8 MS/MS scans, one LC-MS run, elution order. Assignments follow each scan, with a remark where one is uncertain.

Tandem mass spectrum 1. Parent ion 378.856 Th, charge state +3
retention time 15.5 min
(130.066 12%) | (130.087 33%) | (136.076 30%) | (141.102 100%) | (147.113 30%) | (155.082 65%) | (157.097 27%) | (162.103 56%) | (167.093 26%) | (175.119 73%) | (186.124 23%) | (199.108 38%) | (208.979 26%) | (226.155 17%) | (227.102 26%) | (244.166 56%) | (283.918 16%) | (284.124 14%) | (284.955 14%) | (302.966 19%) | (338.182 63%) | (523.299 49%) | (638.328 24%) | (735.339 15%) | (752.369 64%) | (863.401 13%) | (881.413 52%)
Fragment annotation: 175.119 y(1) +R, 338.182 y(2) +Y, 523.299 y(3) +K[Carbamidomethyl], 638.328 y(4) +D, 752.369 y(5) +N, 881.413 y(6) +E, 157.097 b(2) +VG, 735.339 y(5)-NH3, 863.401 y(6)-H2O, 226.155 a(3), 155.082 int GP, 199.108 int PE-CO, 227.102 int PE, 284.124 int GPE, 136.076 imm. Y
Top hit: VGPENDK[Carbamidomethyl]YR
Match confidence: 75%

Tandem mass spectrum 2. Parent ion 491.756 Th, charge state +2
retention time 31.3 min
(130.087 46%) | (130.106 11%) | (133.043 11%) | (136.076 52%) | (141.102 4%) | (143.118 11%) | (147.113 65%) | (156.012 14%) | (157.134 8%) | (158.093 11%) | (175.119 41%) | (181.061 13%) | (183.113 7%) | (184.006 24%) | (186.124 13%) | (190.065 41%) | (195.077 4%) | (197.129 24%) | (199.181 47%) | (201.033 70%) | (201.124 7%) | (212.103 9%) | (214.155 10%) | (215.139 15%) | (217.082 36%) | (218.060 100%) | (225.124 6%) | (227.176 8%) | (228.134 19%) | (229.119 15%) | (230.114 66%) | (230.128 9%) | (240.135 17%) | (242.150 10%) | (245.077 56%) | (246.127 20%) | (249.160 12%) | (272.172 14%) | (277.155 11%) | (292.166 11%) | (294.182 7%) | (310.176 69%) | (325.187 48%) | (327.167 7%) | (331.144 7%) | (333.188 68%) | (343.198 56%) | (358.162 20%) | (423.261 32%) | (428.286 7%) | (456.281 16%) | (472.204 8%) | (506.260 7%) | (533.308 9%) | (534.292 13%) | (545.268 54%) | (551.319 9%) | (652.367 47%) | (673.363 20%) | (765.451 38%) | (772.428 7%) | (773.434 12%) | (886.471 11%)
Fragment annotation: 147.113 y(1) +K, 310.176 y(2) +Y, 423.261 y(3) +L, 551.319 y(4) +Q, 652.367 y(5) +T, 765.451 y(6) +L, 218.060 b(2) +GC[Carbamidomethyl], 331.144 b(3) +L, 130.087 y(1)-NH3, 292.166 y(2)-H2O, 533.308 y(4)-H2O, 534.292 y(4)-NH3, 190.065 a(2), 325.187 int LTQ-H2O, 343.198 int LTQ, 456.281 int LTQL, 506.260 int TQLY, 133.043 imm. C(cam), 136.076 imm. Y
Top hit: GC[Carbamidomethyl]LTQLYK
Match confidence: 99%
Mods: carbamidomethylation on C2
Elemental formula: C43H71N11O13S
Calculated mass: 981.4954 Da
Intensity explained: 44%
Organism: Equus caballus

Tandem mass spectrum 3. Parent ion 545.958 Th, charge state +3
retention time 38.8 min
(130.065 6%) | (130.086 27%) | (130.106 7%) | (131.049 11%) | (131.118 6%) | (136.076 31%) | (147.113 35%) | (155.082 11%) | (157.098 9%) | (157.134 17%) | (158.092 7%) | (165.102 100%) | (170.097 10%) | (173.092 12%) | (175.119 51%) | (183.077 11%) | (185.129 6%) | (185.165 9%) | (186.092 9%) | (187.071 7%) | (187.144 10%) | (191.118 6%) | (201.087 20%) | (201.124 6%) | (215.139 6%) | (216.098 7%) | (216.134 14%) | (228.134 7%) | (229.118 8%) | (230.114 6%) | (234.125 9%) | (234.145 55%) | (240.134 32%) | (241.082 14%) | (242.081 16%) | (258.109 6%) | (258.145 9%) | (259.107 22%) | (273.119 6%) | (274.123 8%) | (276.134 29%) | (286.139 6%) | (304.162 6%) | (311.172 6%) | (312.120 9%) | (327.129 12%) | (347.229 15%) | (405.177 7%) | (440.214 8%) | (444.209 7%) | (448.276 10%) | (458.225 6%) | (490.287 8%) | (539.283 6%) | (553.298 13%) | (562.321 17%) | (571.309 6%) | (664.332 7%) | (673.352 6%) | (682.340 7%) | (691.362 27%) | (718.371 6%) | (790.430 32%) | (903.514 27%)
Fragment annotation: 147.113 y(1) +K, 234.145 y(2) +S, 347.229 y(3) +L, 448.276 y(4) +T, 562.321 y(5) +N, 691.362 y(6) +E, 790.430 y(7) +V, 903.514 y(8) +L, 276.134 b(2) +FQ, 405.177 b(3) +E, 130.086 y(1)-NH3, 216.134 y(2)-H2O, 673.352 y(6)-H2O, 259.107 b(2)-NH3, 444.209 int VENT, 458.225 int EAEK
Top hit: FQEAEKLVENTLSK
Match confidence: 75%

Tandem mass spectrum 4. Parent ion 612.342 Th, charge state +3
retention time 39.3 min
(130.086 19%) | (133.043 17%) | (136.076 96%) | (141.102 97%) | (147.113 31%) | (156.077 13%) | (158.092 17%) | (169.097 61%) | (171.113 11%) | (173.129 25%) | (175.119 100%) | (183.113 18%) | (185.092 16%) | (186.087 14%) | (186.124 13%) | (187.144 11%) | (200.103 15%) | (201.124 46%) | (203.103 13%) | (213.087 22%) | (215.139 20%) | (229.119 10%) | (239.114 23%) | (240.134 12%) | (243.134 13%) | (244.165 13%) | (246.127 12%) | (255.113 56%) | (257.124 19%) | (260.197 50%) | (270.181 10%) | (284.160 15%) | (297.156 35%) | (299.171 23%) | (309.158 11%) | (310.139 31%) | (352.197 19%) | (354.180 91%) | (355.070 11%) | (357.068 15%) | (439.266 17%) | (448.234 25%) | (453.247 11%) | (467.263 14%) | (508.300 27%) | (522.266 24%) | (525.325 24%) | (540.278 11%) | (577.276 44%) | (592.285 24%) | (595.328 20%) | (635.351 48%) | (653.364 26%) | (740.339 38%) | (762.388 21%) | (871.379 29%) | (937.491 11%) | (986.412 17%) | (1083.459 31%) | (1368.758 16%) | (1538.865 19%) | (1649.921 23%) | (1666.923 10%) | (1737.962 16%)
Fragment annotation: 175.119 y(1) +R, 525.325 y(4) +PPR, 635.351 y(11)(2+), 1368.758 y(12) +V, 1538.865 y(14) +GI, 1666.923 y(15) +Q, 1737.962 y(16) +A, 169.097 b(2) +PA, 297.156 b(3) +Q, 354.180 b(4) +G, 467.263 b(5) +I, 158.092 y(1)-NH3, 508.300 y(4)-NH3, 595.328 y(5)-NH3, 937.491 y(8)-NH3, 141.102 a(2), 439.266 a(5), 257.124 int AQG, 270.181 int GIV, 284.160 int VSP, 299.171 int QGI
Top hit: PAQGIVTTLENVSPPRR
Match confidence: 99%
Mods: none
Elemental formula: C79H135N25O25
Calculated mass: 1834.0061 Da
Intensity explained: 41%
Organism: Equus caballus

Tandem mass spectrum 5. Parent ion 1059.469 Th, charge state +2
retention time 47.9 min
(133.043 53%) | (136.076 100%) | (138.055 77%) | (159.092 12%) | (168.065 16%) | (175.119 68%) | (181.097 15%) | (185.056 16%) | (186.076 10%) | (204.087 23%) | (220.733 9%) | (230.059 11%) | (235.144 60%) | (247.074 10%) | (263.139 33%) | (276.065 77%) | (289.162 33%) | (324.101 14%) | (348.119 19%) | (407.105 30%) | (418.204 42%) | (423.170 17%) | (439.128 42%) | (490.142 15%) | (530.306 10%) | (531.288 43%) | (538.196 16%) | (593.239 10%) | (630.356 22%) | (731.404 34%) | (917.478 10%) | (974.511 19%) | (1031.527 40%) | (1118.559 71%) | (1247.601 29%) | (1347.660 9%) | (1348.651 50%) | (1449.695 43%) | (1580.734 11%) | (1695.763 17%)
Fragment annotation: 175.119 y(1) +R, 289.162 y(2) +N, 418.204 y(3) +Q[Deamidated], 531.288 y(4) +I, 630.356 y(5) +V, 731.404 y(6) +T, 917.478 y(7) +W, 974.511 y(8) +G, 1031.527 y(9) +G, 1118.559 y(10) +S, 1247.601 y(11) +E, 1348.651 y(12) +T, 1449.695 y(13) +T, 1580.734 y(14) +M, 1695.763 y(15) +D, 263.139 b(2) +VY, 423.170 b(3) +C[Carbamidomethyl], 538.196 b(4) +D, 235.144 a(2), 247.074 int DM, 276.065 int C[Carbamidomethyl]D, 324.101 int YC[Carbamidomethyl], 407.105 int C[Carbamidomethyl]DM, 439.128 int YC[Carbamidomethyl]D, 133.043 imm. C(cam), 136.076 imm. Y, 159.092 imm. W
Top hit: VYC[Carbamidomethyl]DMTTESGGWTVIQ[Deamidated]NR
Match confidence: 80%
Could also be: VYC[Carbamidomethyl]DMTTESGGWTVIQN[Deamidated]R (20%)
Organism: Equus caballus

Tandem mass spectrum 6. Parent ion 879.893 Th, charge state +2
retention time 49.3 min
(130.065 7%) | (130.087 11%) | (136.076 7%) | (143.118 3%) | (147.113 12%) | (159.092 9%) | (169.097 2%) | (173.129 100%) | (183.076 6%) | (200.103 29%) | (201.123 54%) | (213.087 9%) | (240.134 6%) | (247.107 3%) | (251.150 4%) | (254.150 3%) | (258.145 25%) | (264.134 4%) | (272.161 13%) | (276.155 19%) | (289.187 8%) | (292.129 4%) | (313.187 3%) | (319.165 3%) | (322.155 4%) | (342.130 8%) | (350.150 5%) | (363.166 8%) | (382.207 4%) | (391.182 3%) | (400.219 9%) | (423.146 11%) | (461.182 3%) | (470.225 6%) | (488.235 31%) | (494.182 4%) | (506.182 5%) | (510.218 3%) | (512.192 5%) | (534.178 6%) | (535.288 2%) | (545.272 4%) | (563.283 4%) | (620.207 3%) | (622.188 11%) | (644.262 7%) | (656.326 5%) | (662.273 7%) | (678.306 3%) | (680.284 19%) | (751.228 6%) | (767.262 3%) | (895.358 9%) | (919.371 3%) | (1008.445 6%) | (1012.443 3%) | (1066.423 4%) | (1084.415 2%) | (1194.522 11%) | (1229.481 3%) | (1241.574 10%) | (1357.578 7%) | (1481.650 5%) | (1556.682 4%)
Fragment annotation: none
Top hit: unassigned

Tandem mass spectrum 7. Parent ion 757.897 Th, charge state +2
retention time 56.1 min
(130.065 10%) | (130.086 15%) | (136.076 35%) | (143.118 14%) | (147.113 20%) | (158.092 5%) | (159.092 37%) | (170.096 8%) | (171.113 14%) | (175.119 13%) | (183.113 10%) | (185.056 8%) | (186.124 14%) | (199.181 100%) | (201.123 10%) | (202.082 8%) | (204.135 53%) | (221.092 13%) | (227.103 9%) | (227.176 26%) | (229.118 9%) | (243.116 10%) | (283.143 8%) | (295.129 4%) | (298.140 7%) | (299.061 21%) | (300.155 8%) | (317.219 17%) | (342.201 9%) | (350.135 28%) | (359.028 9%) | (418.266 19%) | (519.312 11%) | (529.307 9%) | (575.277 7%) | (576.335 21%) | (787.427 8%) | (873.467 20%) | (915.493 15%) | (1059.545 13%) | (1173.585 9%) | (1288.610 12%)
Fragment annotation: 147.113 y(1) +K, 204.135 y(2) +G, 317.219 y(3) +L, 418.266 y(4) +T, 519.312 y(5) +T, 576.335 y(6) +G, 873.467 y(9) +D[Dehydrated]SL, 1059.545 y(10) +W, 1173.585 y(11) +N, 1288.610 y(12) +D, 227.176 b(2) +LL, 342.201 b(3) +D, 130.086 y(1)-NH3, 186.124 y(2)-H2O, 199.181 a(2), 143.118 int LG-CO, 171.113 int LG, 183.113 int SL-H2O, 185.056 int D[Dehydrated]S, 201.123 int SL, 229.118 int LD, 298.140 int D[Dehydrated]SL, 159.092 imm. W
Top hit: LLDNWD[Dehydrated]SLGTTLGK
Match confidence: 45%
Could also be: LLDNWDS[Dehydrated]LGTTLGK (40%)
Organism: Equus caballus

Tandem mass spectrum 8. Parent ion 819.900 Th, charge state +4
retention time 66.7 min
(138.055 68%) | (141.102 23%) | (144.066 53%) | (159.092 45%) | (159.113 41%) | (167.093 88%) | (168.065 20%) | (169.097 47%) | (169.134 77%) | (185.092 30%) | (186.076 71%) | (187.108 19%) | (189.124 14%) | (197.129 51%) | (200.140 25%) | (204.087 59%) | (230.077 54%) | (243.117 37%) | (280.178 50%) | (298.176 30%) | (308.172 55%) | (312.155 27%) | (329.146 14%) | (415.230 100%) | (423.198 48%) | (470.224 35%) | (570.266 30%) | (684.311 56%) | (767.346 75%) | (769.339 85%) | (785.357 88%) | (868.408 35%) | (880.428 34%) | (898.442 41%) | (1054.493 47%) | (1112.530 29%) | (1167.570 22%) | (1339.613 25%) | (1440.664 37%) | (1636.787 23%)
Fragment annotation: 415.230 y(4), 769.339 y(7) +GC[Carbamidomethyl]H, 868.408 y(8) +V, 1054.493 y(9) +W, 1167.570 y(10) +L, 1339.613 y(12) +GD, 1440.664 y(13) +T, 1636.787 y(15) +PV, 308.172 b(2) +[Carbamidomethyl]-HL, 423.198 b(3) +D, 570.266 b(4) +F, 684.311 b(5) +N, 785.357 b(6) +T, 898.442 b(7) +L, 1112.530 b(9) +VD, 187.108 y(2)-NH3, 767.346 b(6)-H2O, 880.428 b(7)-H2O, 167.093 a(1), 280.178 a(2), 169.134 int PV-CO, 197.129 int PV, 230.077 int DN, 298.176 int PVT, 312.155 int VDP, 329.146 int VDN, 470.224 int PVTGD, 159.092 imm. W
Top hit: [Carbamidomethyl]-HLDFNTLVDNISVDPVTGDLWVGC[Carbamidomethyl]HPNGK
Match confidence: 60%
Could also be: H[Carbamidomethyl]LDFNTLVDNISVDPVTGDLWVGC[Carbamidomethyl]HPNGK (15%)

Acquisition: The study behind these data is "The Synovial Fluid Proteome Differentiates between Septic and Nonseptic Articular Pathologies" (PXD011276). Sample: Equus caballus. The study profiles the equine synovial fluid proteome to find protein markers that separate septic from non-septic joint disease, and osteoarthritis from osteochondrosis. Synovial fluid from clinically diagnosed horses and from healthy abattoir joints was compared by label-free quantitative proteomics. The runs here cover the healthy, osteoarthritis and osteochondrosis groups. Digest: trypsin. The data come from Q Exactive.